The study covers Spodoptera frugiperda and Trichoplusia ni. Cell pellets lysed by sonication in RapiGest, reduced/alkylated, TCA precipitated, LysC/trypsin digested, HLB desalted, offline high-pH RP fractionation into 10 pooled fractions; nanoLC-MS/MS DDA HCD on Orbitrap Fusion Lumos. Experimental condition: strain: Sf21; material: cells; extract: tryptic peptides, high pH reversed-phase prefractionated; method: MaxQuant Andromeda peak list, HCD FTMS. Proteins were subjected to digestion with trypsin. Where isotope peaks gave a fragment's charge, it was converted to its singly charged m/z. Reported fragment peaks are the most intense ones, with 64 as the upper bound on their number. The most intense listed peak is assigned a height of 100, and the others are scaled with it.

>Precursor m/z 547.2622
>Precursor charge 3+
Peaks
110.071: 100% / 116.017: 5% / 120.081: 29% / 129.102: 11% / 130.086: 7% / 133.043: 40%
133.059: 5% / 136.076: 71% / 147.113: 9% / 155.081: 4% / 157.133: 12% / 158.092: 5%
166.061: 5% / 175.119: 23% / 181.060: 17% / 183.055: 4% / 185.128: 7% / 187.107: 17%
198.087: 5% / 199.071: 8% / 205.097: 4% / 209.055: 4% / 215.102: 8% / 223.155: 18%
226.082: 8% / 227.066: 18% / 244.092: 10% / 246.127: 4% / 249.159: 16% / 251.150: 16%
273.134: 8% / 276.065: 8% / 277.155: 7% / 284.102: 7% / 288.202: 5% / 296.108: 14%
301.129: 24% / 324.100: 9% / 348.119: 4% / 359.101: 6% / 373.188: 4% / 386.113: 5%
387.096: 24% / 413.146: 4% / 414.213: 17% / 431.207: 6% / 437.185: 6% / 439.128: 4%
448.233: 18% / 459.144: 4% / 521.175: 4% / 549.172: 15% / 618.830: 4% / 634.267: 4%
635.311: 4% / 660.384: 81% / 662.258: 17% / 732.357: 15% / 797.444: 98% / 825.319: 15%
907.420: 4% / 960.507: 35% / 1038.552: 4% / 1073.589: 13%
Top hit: QDC[Carbamidomethyl]YLYHIVC[Carbamidomethyl]LR (confident)
Modified residues: carbamidomethylation on C3 and carbamidomethylation on C10
Calculated monoisotopic mass: 1638.7647 Da
Bond coverage: 9 of 11
Measured neutral mass: 1638.765 Da
Stretches of unproven order: Q1-D2, I8-V9
Annotated peaks: [(175.119, "y1"), (288.202, "y2"), (448.233, "y3"), (660.384, "y5"), (797.444, "y6"), (960.507, "y7"), (1073.589, "y8"), (618.830, "y9++"), (244.092, "b2"), (158.092, "y1-NH3"), (431.207, "y3-NH3"), (226.082, "b2-H2O"), (227.066, "b2-NH3"), (386.113, "b3-H2O"), (387.096, "b3-NH3"), (549.172, "b4-H2O"), (662.258, "b5-H2O"), (825.319, "b6-H2O"), (223.155, "internal HI-CO"), (249.159, "internal YL-CO"), (251.150, "internal HI"), (273.134, "internal YH-CO"), (276.065, "internal DC[Carbamidomethyl]"), (277.155, "internal YL"), (296.108, "internal C[Carbamidomethyl]Y-CO"), (301.129, "internal YH"), (324.100, "internal C[Carbamidomethyl]Y"), (373.188, "internal IVC[Carbamidomethyl]"), (414.213, "internal LYH"), (437.185, "internal C[Carbamidomethyl]YL"), (439.128, "internal DC[Carbamidomethyl]Y"), (110.071, "imm. H"), (133.043, "imm. C(cam)"), (136.076, "imm. Y")]